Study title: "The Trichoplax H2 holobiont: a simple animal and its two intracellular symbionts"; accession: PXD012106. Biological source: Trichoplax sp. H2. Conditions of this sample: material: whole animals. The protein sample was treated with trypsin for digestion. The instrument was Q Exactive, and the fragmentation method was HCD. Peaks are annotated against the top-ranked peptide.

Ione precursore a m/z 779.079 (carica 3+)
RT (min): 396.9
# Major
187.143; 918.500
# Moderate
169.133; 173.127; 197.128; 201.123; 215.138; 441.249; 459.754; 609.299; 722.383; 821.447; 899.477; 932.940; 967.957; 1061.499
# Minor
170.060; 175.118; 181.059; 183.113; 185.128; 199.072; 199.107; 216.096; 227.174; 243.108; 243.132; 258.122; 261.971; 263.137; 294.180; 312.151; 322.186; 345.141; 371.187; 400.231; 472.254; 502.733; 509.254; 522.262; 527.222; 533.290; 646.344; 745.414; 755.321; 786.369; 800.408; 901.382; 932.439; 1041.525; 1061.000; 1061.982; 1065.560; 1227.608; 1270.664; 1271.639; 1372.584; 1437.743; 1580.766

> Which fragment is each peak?
y1 (175.118), y2 (322.186), y4 (522.262), y5 (609.299), y6 (722.383), y7 (821.447), y8 (918.500), y8++ (459.754), y9 (1065.560), y9++ (533.290), b2 (216.096), b3 (345.141), b7 (800.408), b8 (899.477), b11 (1270.664), b2-NH3 (199.072)

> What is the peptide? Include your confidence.
  SQEVDKIVLEEFPVISAEFR (prob. 0.99)
Further peaks fit a co-eluting peptide: TIWAGILAHDNIEDETDFFK, charge 3, m/z 779.05; its peaks: b2 (215.138), y2 (294.180), y3 (441.249), b4 (472.254), y6 (786.369), y11 (1372.584)